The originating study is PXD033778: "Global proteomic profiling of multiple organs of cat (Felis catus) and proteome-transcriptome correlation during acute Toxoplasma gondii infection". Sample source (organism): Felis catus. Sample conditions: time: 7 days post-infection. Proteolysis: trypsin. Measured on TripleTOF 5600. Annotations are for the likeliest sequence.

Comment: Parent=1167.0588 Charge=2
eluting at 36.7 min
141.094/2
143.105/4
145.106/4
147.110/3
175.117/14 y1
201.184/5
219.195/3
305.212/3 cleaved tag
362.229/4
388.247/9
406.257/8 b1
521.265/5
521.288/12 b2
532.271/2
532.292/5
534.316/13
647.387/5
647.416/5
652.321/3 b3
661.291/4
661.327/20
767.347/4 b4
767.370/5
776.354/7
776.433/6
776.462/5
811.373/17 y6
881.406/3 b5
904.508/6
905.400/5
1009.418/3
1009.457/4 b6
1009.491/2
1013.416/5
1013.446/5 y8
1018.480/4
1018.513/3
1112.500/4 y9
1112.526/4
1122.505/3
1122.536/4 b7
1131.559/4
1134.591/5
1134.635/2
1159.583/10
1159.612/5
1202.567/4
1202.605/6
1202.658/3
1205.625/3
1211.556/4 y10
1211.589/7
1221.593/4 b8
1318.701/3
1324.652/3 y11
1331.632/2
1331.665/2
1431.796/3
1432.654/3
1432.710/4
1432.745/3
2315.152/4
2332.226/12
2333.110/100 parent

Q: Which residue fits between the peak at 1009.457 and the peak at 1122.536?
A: Between the peaks lies a gap of 113.079, matching leucine or isoleucine (L/I), for which the residue mass is 113.084.

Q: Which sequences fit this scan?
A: (+304.21)-TDMDNQIVVSDYVQMDR
Confidence: firm, 99%

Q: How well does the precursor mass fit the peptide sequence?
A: +2.1 ppm, based on a calculated m/z of 1167.0564.

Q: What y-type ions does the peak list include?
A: y1, y6, y8, y9, y10 and y11.

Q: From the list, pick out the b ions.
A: b1, b2, b3, b4, b5, b6, b7 and b8.

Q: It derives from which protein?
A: T-complex protein 1 subunit delta (CCT4, A0ABI7VRY6), residues 347 to 363.